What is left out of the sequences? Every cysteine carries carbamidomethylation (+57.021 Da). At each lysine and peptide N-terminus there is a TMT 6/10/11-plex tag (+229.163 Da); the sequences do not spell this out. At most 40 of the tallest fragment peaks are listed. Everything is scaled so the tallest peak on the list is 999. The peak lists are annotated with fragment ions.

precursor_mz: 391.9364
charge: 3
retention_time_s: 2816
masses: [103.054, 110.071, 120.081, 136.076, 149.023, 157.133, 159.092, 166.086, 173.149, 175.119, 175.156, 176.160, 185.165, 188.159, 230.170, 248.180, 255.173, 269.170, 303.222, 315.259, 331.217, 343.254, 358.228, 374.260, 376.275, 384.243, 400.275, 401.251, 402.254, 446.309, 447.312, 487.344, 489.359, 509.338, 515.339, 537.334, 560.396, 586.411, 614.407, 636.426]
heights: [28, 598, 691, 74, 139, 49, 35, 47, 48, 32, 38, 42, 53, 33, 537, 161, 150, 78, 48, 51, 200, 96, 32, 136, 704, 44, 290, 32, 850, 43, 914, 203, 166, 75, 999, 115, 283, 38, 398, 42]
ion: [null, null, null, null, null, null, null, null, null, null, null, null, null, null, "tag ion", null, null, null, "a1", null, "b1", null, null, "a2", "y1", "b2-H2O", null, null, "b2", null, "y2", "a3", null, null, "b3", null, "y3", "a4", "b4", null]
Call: TAIVIAK
How sure: secure, 98%
Alternatives: -
Modifications: only the fixed ones
Formula: C49[13C]8H102N10[15N]2O13
Monoisotopic mass: 1172.7898 Da
Bonds covered: 6 of 6
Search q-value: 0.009
Protein match: Profilin (pfn1, A0A669DI28)
Location: 110-116
Taxon: Oreochromis niloticus
Neutral mass: 1172.787 Da

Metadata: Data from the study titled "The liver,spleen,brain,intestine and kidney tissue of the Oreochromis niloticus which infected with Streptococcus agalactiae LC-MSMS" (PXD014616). The sample was sourced from Oreochromis niloticus niloticus. Experimental condition: fraction: 10. enzyme=trypsin. MS instrument: Q Exactive | fragmentation: HCD.